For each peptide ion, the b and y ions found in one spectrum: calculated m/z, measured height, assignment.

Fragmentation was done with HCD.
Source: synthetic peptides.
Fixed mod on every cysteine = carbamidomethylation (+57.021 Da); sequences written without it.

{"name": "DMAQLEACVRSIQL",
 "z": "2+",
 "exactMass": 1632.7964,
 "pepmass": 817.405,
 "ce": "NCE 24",
 "ions": {"132.10": [366, "y1"], "247.07": [316, "b2"], "260.16": [804, "y2"], "318.11": [259, "b3"], "446.17": [559, "b4"], "559.25": [523, "b5"], "616.38": [493, "y5"], "631.29": [296, "b11 2+"], "687.83": [147, "b12 2+"], "688.30": [336, "b6"], "694.37": [216, "y12 2+"], "715.45": [245, "y6"], "875.48": [531, "y7"], "946.51": [790, "y8"], "1075.56": [1000, "y9"], "1188.64": [528, "y10"], "1374.65": [544, "b12"]}}

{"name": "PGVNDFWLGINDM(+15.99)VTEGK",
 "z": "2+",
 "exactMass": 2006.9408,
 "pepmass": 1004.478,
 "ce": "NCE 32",
 "ions": {"147.11": [216, "y1"], "155.08": [408, "b2"], "204.13": [503, "y2"], "254.15": [413, "b3"], "333.18": [120, "y3"], "368.19": [609, "b4"], "434.22": [718, "y4"], "483.22": [1000, "b5"], "630.29": [270, "b6"], "680.33": [208, "y6"], "816.37": [284, "b7"], "909.40": [330, "y8"], "929.45": [496, "b8"], "1022.48": [153, "y9"], "1079.50": [979, "y10"], "1099.56": [169, "b10"], "1192.59": [542, "y11"], "1328.63": [192, "b12"], "1378.67": [247, "y12"]}}

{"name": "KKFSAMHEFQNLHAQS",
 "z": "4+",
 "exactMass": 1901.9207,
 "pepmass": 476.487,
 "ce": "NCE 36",
 "ions": {"106.05": [661, "y1"], "129.10": [1000, "b2 2+"], "257.20": [118, "b2"], "277.48": [10, "b7 3+"], "320.50": [38, "b8 3+"], "369.52": [61, "b9 3+"], "404.27": [45, "b3"], "412.21": [30, "b10 3+"], "415.72": [261, "b7 2+"], "442.20": [58, "y4"], "472.73": [67, "y8 2+"], "480.24": [472, "b8 2+"], "533.60": [142, "b13 3+"], "553.78": [403, "b9 2+"], "555.29": [54, "y5"], "557.28": [105, "b14 3+"], "599.97": [30, "b15 3+"], "617.81": [222, "b10 2+"], "669.33": [33, "y6"], "674.83": [322, "b11 2+"], "693.38": [77, "b6"], "731.37": [258, "b12 2+"], "799.90": [22, "b13 2+"], "830.43": [48, "b7"], "835.42": [25, "b14 2+"], "959.48": [25, "b8"]}}

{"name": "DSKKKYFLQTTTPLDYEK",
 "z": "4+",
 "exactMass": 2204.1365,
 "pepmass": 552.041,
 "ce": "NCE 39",
 "ions": {"147.11": [943, "y1"], "166.08": [28, "b3 2+"], "203.07": [61, "b2"], "220.11": [29, "y3 2+"], "276.16": [386, "y2"], "294.18": [75, "b5 2+"], "331.16": [45, "b3"], "375.71": [52, "b6 2+"], "382.69": [809, "y6 2+"], "439.22": [645, "y3"], "449.25": [93, "b7 2+"], "459.26": [119, "b4"], "505.79": [229, "b8 2+"], "534.27": [58, "y9 2+"], "554.25": [930, "y4"], "569.82": [296, "b9 2+"], "587.35": [62, "b5"], "620.34": [177, "b10 2+"], "667.33": [587, "y5"], "670.86": [47, "b11 2+"], "721.39": [63, "b12 2+"], "750.41": [74, "b6"], "764.38": [1000, "y6"], "865.43": [125, "y7"], "897.48": [62, "b7"], "1010.57": [80, "b8"]}}

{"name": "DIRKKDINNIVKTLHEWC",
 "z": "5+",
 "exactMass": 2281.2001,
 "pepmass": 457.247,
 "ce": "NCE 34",
 "ions": {"179.05": [276, "y1"], "229.12": [56, "b2"], "321.21": [133, "b5 2+"], "325.16": [10, "y7 3+"], "328.53": [8, "b8 3+"], "358.18": [8, "y8 3+"], "365.13": [14, "y2"], "366.54": [37, "b9 3+"], "378.72": [97, "b6 2+"], "385.22": [45, "b3"], "404.23": [22, "b10 3+"], "435.26": [100, "b7 2+"], "437.26": [8, "b11 3+"], "487.23": [13, "y7 2+"], "492.29": [285, "b8 2+"], "513.31": [51, "b4"], "513.64": [20, "b13 3+"], "536.77": [41, "y8 2+"], "549.31": [1000, "b9 2+"], "597.02": [216, "b15 3+"], "605.85": [333, "b10 2+"], "640.03": [140, "b16 3+"], "641.41": [44, "b5"], "655.38": [92, "b11 2+"], "719.43": [16, "b12 2+"], "756.44": [36, "b6"], "769.95": [11, "b13 2+"], "845.36": [11, "y6"], "869.52": [16, "b7"], "983.56": [11, "b8"], "1097.61": [6, "b9"]}}

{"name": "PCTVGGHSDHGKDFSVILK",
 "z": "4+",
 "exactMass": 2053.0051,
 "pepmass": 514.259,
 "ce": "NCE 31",
 "ions": {"147.11": [1000, "y1"], "187.14": [107, "y3 2+"], "258.09": [512, "b2"], "260.20": [647, "y2"], "350.15": [51, "b10 3+"], "355.16": [271, "b7 2+"], "359.14": [184, "b3"], "373.28": [178, "y3"], "398.67": [72, "b8 2+"], "411.24": [46, "y7 2+"], "411.85": [456, "b12 3+"], "450.19": [367, "b13 3+"], "456.19": [332, "b9 2+"], "472.35": [108, "y4"], "494.93": [188, "y13 3+"], "499.22": [149, "b14 3+"], "503.80": [84, "y9 2+"], "513.94": [434, "y14 3+"], "524.72": [116, "b10 2+"], "528.23": [259, "b15 3+"], "532.94": [206, "y15 3+"], "559.38": [281, "y5"], "561.25": [358, "b16 3+"], "565.97": [145, "y16 3+"], "572.33": [570, "y10 2+"], "598.95": [139, "b17 3+"], "599.65": [281, "y17 3+"], "629.84": [85, "y11 2+"], "652.99": [377, "y18 3+"], "673.36": [401, "y12 2+"], "706.45": [228, "y6"], "741.89": [83, "y13 2+"], "748.32": [82, "b14 2+"], "791.84": [96, "b15 2+"], "798.91": [461, "y15 2+"], "821.48": [306, "y7"], "841.37": [284, "b16 2+"], "848.44": [190, "y16 2+"], "897.92": [116, "b17 2+"]}}